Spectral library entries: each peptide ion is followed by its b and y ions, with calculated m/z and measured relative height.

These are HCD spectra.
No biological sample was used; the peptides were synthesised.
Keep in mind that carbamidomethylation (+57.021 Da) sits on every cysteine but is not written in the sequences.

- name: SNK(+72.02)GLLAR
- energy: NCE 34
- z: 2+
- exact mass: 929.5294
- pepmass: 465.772
       mz    I(rel)       ion
  175.119       521        y1
  202.082       127        b2
  230.114        23      b4++
  246.156       173        y2
  359.240       289        y3
  365.235        65      y6++
  402.198       100        b3
  422.256        27      y7++
  472.324       211        y4
  529.346      1000        y5
  729.462       502        y6
  843.505        22        y7

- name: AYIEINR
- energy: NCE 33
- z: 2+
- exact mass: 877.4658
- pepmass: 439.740
       mz    I(rel)       ion
  175.119       579        y1
  235.108       256        b2
  289.162        71        y2
  348.192        15        b3
  402.246       357        y3
  531.289       654        y4
  644.373      1000        y5
  807.436        46        y6

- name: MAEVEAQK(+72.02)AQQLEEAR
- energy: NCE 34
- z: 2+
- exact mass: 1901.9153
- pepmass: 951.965
       mz    I(rel)       ion
  175.119       348        y1
  203.085       554        b2
  246.156       363        y2
  332.127      1000        b3
  375.199       292        y3
  431.196       172        b4
  504.241       184        y4
  560.238        92        b5
  617.325       324        y5
  631.276        91        b6
  745.384       284        y6
  873.442       446        y7
  944.480       985        y8
  959.450        66        b8
 1144.596       804        y9
 1272.654       600       y10
 1343.691       728       y11
 1472.734       569       y12
 1571.802       109       y13

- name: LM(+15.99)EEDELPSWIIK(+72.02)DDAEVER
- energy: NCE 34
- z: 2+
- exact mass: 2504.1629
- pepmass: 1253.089
       mz    I(rel)       ion
  175.119       410        y1
  261.127       225        b2
  304.162        69        y2
  390.169       141        b3
  403.230       105        y3
  519.212        86        b4
  603.310       290        y5
  634.239       100        b5
  718.337       255        y6
  763.281        81        b6
  833.364       199        y7
 1033.480       253        y8
 1146.564       337        y9
 1259.648       165       y10
 1445.727        91       y11
 1532.759        62       y12
 1629.812      1000       y13

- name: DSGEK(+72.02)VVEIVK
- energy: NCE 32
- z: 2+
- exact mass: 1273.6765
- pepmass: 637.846
       mz    I(rel)       ion
  147.113      1000        y1
  203.066       233        b2
  246.181       464        y2
  260.088       118        b3
  359.265       463        y3
  389.130       201        b4
  394.195        69      b7++
  443.784        99      y7++
  488.308       273        y4
  515.259        39      b9++
  536.816        46      y9++
  587.376       588        y5
  589.246       156        b5
  686.445       804        y6
  787.383       121        b7
  886.561       592        y7
 1015.603       159        y8
 1029.510        31        b9
 1072.625       217        y9

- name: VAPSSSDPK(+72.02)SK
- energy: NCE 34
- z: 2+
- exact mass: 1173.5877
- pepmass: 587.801
       mz    I(rel)       ion
  147.113        48        y1
  171.113        66        b2
  234.145        51        y2
  502.748      1000      y9++
  531.314       506        y4
  538.267        70     y10++
  646.341        53        y5
  733.373        91        y6
  820.405       368        y7
  907.437       448        y8
 1004.490       193        y9

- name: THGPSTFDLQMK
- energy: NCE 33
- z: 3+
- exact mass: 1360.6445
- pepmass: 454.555
       mz    I(rel)       ion
  147.113       422        y1
  239.114       691        b2
  278.153       448        y2
  296.135       328        b3
  391.199        35      y6++
  406.212       225        y3
  480.220       168        b5
  519.296       762        y4
  581.268       368        b6
  634.323      1000        y5
  781.391       386        y6
  843.363        80        b8

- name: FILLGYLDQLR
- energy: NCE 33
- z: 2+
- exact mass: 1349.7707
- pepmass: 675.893
       mz    I(rel)       ion
  175.119       166        y1
  261.160       653        b2
  288.203        24        y2
  374.244       271        b3
  404.222        17      y6++
  416.262       203        y3
  531.289        81        y4
  644.373       157        y5
  807.436       150        y6
  864.457      1000        y7
  977.541       537        y8
 1090.625       563        y9

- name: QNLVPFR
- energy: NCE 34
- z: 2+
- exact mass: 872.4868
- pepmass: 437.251
       mz    I(rel)       ion
  175.119      1000        y1
  243.109        30        b2
  322.187       109        y2
  419.240       427        y3
  455.261       774        b4
  518.309        99        y4
  631.393       113        y5
  745.436        39        y6

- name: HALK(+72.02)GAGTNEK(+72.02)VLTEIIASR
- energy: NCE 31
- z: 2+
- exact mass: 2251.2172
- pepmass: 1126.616
       mz    I(rel)       ion
  175.119       235        y1
  209.103      1000        b2
  262.151       130        y2
  322.187       361        b3
  333.188       319        y3
  446.272       170        y4
  522.303       597        b4
  559.356       154        y5
  579.325       116        b5
  626.320        38     b11++
  650.362       365        b6
  675.854        46     b12++
  688.399       193        y6
  707.383       131        b7
  782.920        51     b14++
  789.446       263        y7
  808.431       110        b8
  902.531       232        y8
  922.474        32        b9
  966.026        59     y17++
 1001.599       147        y9
 1022.568        53     y18++
 1051.517        72       b10
 1058.086        38     y19++
 1201.715        90       y10
 1251.633        74       b11
 1330.758        40       y11
 1350.701       126       b12
 1444.801        95       y12
 1463.785        58       b13
 1545.848        50       y13
 1564.833        10       b14
 1602.870       116       y14
 1673.907        57       y15
 1693.875        12       b15
 1730.928       308       y16
 1806.960        22       b16
 1920.044        17       b17
 1931.044       116       y17